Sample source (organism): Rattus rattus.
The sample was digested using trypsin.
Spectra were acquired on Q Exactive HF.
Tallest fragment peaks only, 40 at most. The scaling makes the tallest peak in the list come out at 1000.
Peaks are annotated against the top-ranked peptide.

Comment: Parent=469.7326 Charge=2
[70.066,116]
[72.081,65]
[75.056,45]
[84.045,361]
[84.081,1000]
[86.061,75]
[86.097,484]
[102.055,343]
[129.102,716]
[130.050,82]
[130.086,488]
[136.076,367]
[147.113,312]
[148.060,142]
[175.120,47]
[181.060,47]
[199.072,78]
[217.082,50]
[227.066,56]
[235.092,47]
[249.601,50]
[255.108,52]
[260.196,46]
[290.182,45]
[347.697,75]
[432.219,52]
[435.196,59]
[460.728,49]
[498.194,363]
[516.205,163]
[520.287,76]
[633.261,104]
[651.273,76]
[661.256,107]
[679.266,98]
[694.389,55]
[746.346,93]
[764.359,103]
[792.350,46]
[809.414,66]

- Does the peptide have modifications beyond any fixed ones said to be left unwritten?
  Modifications to report: none.

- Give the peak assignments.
  84.045 Imm-E-18, 84.081 Imm-K-17, 86.097 Imm-L/I, 102.055 a1, 129.102 y1-18, 130.086 y1-17, 136.076 Imm-Y, 147.113 y1, 217.082 a2, 227.066 b2-18, 249.601 b4-18^2, 260.196 y2, 290.182 y4^2, 347.697 y5^2, 435.196 internal DRY, 460.728 precursor-18^2, 498.194 b4-18, 516.205 b4, 651.273 a5, 661.256 b5-18, 679.266 b5, 694.389 y5, 764.359 a6, 792.350 b6, 809.414 y6

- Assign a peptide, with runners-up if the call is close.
  EDDRYLK
Confidence in the match: 99%

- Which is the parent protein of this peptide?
  Osteopontin (Spp1, P08721, Rattus norvegicus), residues 296 to 302.

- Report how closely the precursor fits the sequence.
  The theoretical m/z is 469.7325, which gives an error of +0.1 ppm.